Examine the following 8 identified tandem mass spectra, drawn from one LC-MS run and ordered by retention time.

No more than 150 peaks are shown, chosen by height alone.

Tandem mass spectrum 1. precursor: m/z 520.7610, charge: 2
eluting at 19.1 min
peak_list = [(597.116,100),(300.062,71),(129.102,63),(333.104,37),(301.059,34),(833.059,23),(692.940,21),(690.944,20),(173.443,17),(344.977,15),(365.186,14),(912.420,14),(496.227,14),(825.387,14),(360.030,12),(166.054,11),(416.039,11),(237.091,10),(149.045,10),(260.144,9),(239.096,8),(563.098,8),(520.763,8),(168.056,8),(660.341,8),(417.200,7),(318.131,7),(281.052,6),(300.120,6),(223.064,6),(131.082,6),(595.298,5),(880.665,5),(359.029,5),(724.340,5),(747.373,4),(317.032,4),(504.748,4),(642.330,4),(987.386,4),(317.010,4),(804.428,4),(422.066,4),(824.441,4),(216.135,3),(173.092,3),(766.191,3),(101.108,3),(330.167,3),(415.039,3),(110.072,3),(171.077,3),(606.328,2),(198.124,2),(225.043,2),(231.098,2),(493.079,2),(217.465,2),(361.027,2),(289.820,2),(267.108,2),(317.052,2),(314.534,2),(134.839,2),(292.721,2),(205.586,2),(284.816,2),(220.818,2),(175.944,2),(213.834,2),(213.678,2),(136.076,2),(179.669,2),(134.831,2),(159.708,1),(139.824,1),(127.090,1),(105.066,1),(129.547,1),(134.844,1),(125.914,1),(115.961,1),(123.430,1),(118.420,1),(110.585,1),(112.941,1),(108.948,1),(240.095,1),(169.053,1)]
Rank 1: KSTEVMKAM[Oxidation] (0.90)
Modifications: oxidation on M9
Monoisotopic mass: 1039.5042 Da
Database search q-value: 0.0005
Order not shown by the fragments: none
Peak labels:
  101.108 a1
  166.054 y1
  173.092 y2-CH4SO
  198.124 b2-H2O
  216.135 b2
  237.091 y2
  365.186 y3
  496.227 y4
  520.763 prec^2
  595.298 y5
  660.341 y6-CH4SO
  724.340 y6
  804.428 b7
  825.387 y7
  912.420 y8

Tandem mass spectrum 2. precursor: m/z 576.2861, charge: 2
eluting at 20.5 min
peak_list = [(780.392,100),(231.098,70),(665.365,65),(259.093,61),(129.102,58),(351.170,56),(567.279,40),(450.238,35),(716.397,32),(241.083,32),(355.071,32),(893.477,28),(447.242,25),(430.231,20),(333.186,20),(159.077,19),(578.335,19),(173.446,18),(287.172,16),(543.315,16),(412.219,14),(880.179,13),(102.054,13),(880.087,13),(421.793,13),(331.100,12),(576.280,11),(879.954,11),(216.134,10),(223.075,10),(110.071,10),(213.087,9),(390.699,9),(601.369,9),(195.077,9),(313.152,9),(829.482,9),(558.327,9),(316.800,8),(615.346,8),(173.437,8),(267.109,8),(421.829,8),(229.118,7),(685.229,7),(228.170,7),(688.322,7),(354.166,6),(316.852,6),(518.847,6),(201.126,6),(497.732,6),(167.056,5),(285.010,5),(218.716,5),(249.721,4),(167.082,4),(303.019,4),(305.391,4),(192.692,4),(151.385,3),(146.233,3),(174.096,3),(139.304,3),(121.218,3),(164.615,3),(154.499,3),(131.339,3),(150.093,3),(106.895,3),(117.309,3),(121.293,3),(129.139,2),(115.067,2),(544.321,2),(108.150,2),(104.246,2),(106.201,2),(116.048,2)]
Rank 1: EEIDSKVKGM[Oxidation] (0.99)
Modifications: oxidation on M10
Monoisotopic mass: 1150.5540 Da
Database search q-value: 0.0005
Order not shown by the fragments: G9-M10
Peak labels:
  102.054 a1
  159.077 y2-CH4SO
  201.126 internal ID-CO
  216.134 internal SK
  223.075 y2
  228.170 internal KV
  229.118 internal ID
  231.098 a2
  241.083 b2-H2O
  259.093 b2
  287.172 y3-CH4SO
  333.186 y6^2
  351.170 y3
  354.166 b3-H2O
  390.699 y7^2
  430.231 internal DSKV
  447.242 y8^2
  450.238 y4
  567.279 prec-H2O^2
  576.280 prec^2
  578.335 y5
  601.369 y6-CH4SO
  665.365 y6
  716.397 y7-CH4SO
  780.392 y7
  829.482 y8-CH4SO
  893.477 y8

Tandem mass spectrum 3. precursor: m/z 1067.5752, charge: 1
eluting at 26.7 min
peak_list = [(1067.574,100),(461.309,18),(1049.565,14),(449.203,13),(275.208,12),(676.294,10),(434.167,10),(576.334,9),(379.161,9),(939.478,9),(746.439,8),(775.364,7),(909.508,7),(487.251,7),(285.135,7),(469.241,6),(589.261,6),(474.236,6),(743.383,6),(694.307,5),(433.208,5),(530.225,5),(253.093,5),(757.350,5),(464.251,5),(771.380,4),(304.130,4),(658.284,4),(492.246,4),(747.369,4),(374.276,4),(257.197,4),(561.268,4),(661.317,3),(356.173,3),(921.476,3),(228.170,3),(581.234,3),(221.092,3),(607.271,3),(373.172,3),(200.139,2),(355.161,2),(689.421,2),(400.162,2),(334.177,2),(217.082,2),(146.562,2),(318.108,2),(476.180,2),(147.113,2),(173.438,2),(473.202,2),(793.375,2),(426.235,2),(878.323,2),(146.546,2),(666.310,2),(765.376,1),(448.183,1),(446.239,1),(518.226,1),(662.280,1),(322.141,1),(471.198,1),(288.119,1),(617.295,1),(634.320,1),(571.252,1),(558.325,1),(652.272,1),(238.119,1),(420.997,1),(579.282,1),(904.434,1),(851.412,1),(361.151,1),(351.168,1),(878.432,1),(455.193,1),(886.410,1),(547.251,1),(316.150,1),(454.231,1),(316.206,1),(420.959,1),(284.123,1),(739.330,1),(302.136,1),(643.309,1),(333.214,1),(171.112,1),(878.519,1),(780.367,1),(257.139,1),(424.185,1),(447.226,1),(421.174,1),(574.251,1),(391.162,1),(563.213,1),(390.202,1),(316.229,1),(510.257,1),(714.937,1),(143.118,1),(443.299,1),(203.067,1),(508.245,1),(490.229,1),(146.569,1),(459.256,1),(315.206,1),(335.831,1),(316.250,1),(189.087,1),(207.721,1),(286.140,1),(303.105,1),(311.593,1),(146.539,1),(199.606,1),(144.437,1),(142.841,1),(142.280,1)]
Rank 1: GTYGLDSVKK (0.99)
Modifications: none
Monoisotopic mass: 1066.5659 Da
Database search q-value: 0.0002
Order not shown by the fragments: G1-T2
Peak labels:
  143.118 internal GL-CO
  147.113 y1
  171.112 internal GL
  203.067 internal DS
  221.092 internal YG
  228.170 internal VK
  257.197 y2-H2O
  275.208 y2
  284.123 internal DSV-H2O
  286.140 internal GLD
  302.136 internal DSV
  316.150 internal LDS
  322.141 b3
  334.177 internal YGL
  351.168 a4
  373.172 internal GLDS
  374.276 y3
  379.161 b4
  443.299 y4-H2O
  449.203 internal YGLD
  461.309 y4
  464.251 a5
  474.236 b5-H2O
  492.246 b5
  558.325 y5-H2O
  576.334 y5
  579.282 a6
  589.261 b6-H2O
  607.271 b6
  666.310 a7
  676.294 b7-H2O
  689.421 y6
  694.307 b7
  746.439 y7
  765.376 a8
  775.364 b8-H2O
  793.375 b8
  904.434 b9-NH3
  909.508 y8
  921.476 b9
  1049.565 prec-H2O
  1067.574 prec

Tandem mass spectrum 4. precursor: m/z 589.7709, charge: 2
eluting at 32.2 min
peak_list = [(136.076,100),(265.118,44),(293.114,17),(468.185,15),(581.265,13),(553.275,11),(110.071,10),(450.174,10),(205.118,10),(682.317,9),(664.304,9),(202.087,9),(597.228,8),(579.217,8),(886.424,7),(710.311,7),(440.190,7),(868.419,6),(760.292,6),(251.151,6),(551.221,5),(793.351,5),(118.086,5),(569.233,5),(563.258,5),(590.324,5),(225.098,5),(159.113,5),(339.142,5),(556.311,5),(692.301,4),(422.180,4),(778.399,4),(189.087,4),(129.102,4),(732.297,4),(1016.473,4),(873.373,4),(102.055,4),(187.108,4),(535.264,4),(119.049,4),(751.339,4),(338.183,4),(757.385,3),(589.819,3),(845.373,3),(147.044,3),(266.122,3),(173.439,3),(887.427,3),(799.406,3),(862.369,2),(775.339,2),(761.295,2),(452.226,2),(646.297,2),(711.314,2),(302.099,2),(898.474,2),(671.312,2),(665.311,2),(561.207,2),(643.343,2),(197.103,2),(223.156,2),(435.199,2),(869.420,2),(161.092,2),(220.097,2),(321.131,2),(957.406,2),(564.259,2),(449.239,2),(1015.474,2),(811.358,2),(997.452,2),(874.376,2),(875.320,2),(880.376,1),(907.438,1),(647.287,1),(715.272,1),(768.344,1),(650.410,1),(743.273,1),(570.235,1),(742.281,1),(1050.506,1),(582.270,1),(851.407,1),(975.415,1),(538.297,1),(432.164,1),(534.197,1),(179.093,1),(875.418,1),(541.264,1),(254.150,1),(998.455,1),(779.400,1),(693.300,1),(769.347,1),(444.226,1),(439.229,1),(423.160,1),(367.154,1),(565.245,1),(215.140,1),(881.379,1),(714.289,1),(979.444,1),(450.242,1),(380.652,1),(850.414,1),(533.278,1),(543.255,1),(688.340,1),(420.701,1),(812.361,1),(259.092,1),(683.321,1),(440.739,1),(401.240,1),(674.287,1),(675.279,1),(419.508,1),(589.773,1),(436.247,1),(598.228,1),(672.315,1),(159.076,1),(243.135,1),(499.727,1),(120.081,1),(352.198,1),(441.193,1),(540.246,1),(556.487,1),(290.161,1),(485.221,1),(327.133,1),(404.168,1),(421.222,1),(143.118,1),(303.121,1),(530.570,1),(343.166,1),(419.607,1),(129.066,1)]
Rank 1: YEENSHLTSV (0.99)
Modifications: none
Monoisotopic mass: 1177.5251 Da
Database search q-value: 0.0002
Order not shown by the fragments: none
Peak labels:
  102.055 E immonium
  110.071 H immonium
  118.086 y1
  136.076 Y immonium
  161.092 internal TS-CO
  187.108 y2-H2O
  189.087 internal TS
  197.103 internal SH-CO
  205.118 y2
  215.140 internal LT
  223.156 internal HL-CO
  225.098 internal SH
  251.151 internal HL
  259.092 internal EE
  265.118 a2
  266.122 a2+i
  293.114 b2
  321.131 internal NSH-H2O
  338.183 internal SHL
  339.142 internal NSH
  352.198 internal HLT
  380.652 b6^2
  401.240 y4-H2O
  435.199 y8-NH3^2
  439.229 internal SHLT
  452.226 internal NSHL
  468.185 internal ENSH
  499.727 y9-NH3^2
  538.297 y5-H2O
  556.311 y5
  581.265 prec-NH3^2
  589.773 prec^2
  643.343 y6
  732.297 a6
  742.281 b6-H2O
  743.273 b6-NH3
  757.385 y7
  760.292 b6
  761.295 b6+i
  868.419 y8-H2O
  869.420 y8-H2O+i
  873.373 b7
  874.376 b7+i
  886.424 y8
  887.427 y8+i
  957.406 b8-NH3
  997.452 y9-H2O
  998.455 y9-H2O+i
  1015.474 y9

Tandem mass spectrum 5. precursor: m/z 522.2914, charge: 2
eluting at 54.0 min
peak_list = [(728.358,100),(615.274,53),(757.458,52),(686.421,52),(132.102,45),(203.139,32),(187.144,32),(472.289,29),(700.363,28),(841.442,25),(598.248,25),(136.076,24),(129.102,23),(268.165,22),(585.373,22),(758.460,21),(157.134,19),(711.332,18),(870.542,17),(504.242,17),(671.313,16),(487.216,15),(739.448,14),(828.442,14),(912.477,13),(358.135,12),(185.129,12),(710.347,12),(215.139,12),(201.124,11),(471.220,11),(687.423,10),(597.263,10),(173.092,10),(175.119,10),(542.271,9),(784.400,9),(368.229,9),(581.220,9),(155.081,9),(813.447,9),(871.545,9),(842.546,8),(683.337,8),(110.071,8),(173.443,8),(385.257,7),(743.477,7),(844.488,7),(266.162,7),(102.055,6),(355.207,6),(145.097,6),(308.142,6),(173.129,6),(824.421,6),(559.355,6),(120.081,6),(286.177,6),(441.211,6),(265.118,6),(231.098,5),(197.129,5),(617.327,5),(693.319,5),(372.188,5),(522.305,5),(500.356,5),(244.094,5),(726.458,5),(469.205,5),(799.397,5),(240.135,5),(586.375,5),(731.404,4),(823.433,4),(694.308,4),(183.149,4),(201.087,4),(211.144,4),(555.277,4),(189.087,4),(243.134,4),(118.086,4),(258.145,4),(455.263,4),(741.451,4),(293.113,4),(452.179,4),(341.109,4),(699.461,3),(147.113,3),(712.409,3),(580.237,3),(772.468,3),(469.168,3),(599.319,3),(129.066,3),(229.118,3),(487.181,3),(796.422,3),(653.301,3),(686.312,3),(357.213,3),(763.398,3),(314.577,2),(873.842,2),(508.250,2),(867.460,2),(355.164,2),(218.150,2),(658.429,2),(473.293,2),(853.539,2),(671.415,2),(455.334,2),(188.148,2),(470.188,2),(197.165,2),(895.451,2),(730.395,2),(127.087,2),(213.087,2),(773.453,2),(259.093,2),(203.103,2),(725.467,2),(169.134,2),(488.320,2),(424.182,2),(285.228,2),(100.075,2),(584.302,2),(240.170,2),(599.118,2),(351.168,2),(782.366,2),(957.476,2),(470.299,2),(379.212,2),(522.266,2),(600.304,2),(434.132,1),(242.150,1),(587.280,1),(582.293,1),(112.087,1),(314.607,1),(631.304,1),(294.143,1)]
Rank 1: KENDQILAI (0.99)
Modifications: none
Monoisotopic mass: 1042.5659 Da
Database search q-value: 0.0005
Order not shown by the fragments: K1-E2
Peak labels:
  102.055 E immonium
  132.102 y1
  185.129 y2-H2O
  203.139 y2
  240.135 b2-H2O
  258.145 b2
  308.142 b5^2
  355.164 b3-NH3
  358.135 internal NDQ
  372.188 b3
  469.205 b4-H2O
  470.188 b4-NH3
  471.220 internal NDQI
  487.181 internal ENDQ
  487.216 b4
  587.280 a5
  597.263 b5-H2O
  598.248 b5-NH3
  615.274 b5
  700.363 a6
  710.347 b6-H2O
  711.332 b6-NH3
  728.358 b6
  813.447 a7
  823.433 b7-H2O
  824.421 b7-NH3
  841.442 b7
  895.451 b8-NH3
  912.477 b8

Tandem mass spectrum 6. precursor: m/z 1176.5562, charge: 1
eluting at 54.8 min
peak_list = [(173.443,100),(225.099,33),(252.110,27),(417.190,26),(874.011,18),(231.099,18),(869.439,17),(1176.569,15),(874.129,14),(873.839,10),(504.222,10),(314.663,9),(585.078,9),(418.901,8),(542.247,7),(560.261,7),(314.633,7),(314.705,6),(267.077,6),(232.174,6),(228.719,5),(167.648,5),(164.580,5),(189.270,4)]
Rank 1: TEISELSHNF (0.90)
Modifications: none
Monoisotopic mass: 1175.5459 Da
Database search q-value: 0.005
Order not shown by the fragments: T1-E2, I3-E5, H8-F10
Peak labels:
  231.099 b2
  417.190 y3
  504.222 y4
  542.247 b5-H2O
  560.261 b5

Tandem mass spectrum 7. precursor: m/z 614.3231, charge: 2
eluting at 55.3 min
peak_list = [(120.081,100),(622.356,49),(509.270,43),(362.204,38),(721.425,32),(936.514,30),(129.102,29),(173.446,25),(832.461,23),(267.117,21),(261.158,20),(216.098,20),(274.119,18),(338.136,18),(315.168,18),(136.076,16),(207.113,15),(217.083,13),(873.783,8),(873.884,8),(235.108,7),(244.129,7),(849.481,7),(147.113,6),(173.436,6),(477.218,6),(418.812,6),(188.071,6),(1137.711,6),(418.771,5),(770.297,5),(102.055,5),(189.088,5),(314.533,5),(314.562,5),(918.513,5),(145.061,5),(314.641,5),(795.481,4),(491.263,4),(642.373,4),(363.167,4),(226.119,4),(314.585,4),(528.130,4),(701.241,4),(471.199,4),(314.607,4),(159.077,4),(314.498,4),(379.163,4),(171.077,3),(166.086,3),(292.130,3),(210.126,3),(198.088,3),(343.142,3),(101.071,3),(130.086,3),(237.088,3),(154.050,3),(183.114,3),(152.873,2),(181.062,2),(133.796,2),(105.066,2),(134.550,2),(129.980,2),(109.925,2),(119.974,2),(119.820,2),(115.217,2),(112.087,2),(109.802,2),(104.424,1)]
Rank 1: GSFSQVIFTNK (0.99)
Modifications: none
Monoisotopic mass: 1226.6295 Da
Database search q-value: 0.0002
Order not shown by the fragments: G1-S2
Peak labels:
  101.071 Q immonium
  120.081 F immonium
  129.102 y1-H2O
  130.086 y1-NH3
  145.061 b2
  147.113 y1
  198.088 internal SQ-H2O
  207.113 internal SF-CO
  216.098 internal SQ
  235.108 internal SF
  244.129 y2-NH3
  261.158 y2
  274.119 b3-H2O
  292.130 b3
  315.168 internal SQV
  362.204 y3
  363.167 internal FSQ
  379.163 b4
  491.263 y4-H2O
  509.270 y4
  622.356 y5
  721.425 y6
  832.461 y7-NH3
  849.481 y7
  918.513 y8-H2O
  936.514 y8

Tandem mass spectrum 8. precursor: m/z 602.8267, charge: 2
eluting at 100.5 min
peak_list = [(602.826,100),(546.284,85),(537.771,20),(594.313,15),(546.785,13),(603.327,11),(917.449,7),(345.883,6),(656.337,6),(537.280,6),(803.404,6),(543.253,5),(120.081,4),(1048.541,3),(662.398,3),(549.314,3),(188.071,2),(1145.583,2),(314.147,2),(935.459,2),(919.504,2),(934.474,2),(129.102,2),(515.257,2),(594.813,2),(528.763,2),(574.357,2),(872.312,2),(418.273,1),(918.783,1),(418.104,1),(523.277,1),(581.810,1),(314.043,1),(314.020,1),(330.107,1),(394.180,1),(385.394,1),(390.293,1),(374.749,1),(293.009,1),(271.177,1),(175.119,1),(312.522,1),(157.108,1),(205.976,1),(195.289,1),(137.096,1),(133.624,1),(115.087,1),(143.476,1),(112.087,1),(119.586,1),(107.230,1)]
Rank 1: REQELFNRI (0.99)
Modifications: none
Monoisotopic mass: 1203.6360 Da
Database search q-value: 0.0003
Order not shown by the fragments: Q3-E4
Peak labels:
  112.087 R-NH3 immonium
  120.081 F immonium
  271.177 y2-NH3
  515.257 a4
  528.763 b8-NH3^2
  537.280 b8^2
  543.253 b4
  549.314 y4
  594.313 prec-NH3^2
  594.813 prec-NH3^2+i
  602.826 prec^2
  603.327 prec^2+i
  656.337 b5
  662.398 y5
  803.404 b6
  917.449 b7
  919.504 y7
  1048.541 y8

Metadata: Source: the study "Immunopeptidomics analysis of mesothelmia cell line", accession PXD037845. The sample was taken from Homo sapiens. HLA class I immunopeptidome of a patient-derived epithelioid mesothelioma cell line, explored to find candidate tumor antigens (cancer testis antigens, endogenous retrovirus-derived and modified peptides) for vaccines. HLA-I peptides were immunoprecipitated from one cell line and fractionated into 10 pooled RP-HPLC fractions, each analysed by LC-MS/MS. Cryomilled cells lysed in IGEPAL buffer; HLA-I complexes captured with W6/32 antibody, eluted with 10% acetic acid, RP-HPLC fractionated into 48 fractions concatenated to 10; nanoLC C18 Orbitrap Fusion DDA, HCD, no enzyme. These are peptides measured without any protease digest. Spectra from Orbitrap Fusion.